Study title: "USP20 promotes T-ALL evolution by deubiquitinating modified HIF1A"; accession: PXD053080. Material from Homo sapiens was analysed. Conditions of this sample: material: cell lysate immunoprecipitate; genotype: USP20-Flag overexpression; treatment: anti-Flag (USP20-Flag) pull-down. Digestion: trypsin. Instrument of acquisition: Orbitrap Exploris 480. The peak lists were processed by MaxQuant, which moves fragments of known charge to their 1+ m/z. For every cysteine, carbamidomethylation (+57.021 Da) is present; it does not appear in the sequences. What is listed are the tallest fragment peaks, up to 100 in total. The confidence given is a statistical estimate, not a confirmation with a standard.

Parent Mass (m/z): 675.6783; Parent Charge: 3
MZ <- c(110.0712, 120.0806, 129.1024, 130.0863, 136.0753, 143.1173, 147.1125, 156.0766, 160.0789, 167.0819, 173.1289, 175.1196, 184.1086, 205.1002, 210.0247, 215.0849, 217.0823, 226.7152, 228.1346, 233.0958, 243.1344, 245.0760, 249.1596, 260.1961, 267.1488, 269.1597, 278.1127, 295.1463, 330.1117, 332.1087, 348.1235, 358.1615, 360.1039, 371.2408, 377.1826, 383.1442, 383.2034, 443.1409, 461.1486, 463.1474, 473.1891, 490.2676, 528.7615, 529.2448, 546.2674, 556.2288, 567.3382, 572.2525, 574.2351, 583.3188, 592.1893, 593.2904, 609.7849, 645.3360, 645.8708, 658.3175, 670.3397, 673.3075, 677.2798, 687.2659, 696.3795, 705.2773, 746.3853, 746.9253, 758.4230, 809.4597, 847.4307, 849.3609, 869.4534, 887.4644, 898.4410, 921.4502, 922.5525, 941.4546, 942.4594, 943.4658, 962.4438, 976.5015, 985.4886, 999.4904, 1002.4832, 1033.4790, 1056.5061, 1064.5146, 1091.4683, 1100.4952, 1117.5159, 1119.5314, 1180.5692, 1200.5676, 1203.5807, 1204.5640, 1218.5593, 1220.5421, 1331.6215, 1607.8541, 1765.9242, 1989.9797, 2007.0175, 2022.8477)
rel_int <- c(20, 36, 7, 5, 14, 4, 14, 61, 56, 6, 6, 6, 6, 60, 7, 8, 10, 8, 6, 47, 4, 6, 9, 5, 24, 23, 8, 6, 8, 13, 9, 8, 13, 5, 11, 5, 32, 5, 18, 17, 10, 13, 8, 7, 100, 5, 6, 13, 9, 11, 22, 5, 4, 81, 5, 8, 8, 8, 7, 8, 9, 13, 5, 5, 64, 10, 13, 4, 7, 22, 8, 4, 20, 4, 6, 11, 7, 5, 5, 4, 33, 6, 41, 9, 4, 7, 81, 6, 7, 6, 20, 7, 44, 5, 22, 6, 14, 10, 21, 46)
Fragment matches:
175.1196	y1+ +R
567.3382	y5+
696.3795	y6+ +E
809.4597	y7+ +L
922.5525	y8+ +L
746.9253	y13++
1607.8541	y14+ +D
1765.9242	y16+ +GT
110.0712	immonium H
Ranked matches: {"QMGTDSQNQILLEHAALR": "70%", "none of these": "30%"}